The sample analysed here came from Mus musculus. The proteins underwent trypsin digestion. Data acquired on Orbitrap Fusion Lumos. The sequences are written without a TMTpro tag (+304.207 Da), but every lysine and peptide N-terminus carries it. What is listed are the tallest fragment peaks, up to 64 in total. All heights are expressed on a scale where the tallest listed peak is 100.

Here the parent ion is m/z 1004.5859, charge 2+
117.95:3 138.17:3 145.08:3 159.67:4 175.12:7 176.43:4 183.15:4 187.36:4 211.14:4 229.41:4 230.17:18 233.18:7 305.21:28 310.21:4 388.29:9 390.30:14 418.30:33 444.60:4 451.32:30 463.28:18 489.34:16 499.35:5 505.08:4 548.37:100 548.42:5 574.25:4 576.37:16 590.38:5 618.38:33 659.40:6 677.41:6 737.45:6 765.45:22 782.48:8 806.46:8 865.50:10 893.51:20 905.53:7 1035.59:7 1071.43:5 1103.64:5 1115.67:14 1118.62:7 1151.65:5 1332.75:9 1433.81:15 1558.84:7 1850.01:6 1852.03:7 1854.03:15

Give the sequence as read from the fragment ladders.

The precursor sits at m/z 1004.5859 with charge 2+, so the neutral mass is 2007.157 Da.

y-ion series, C-terminus onward, starting at 19.018 (water plus a proton):
y1 451.32: +432.30 = K(+304.21)
y2 548.37: +97.05 = P
y3 677.41: +129.04 = E
y4 806.46: +129.05 = E
y5 905.53: +99.07 = V
y7 1115.67: +210.14 = a gap that fits L/I + P (order open)
From the final y ion to the full peptide (MH+): 892.49 = residues not identified by this step

We read the b series from the N-terminus, starting from a proton (1.007):
b1 418.30: +417.29 = L/I with the terminal +304.21
b2 489.34: +71.04 = A
b3 618.38: +129.04 = E
b4 765.45: +147.07 = F
b5 893.51: +128.06 = Q
b7 1103.64: +210.13 = a gap that fits L/I + P (order open)

Reading, N- to C-terminus: LAEFQ[gap 210.13]VEEPK (unresolved stretches are given as masses). Mass does not tell L from I, so L stands for either.

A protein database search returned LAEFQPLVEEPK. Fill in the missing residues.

The gap of 210.13 is PL, calculated 210.137.
Its calculated mass is 2007.154 Da, and the precursor gives 2007.157.

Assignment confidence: near certain
Assignments:
451.32	y1
548.37	y2
677.41	y3
806.46	y4
905.53	y5
1115.67	y7
418.30	b1
489.34	b2
618.38	b3
765.45	b4
893.51	b5
1103.64	b7
659.40	y3-H2O
390.30	a1
590.38	a3
737.45	a4
183.15	int(PL-CO)
211.14	int(PL)
310.21	int(PLV)
305.21	intact tag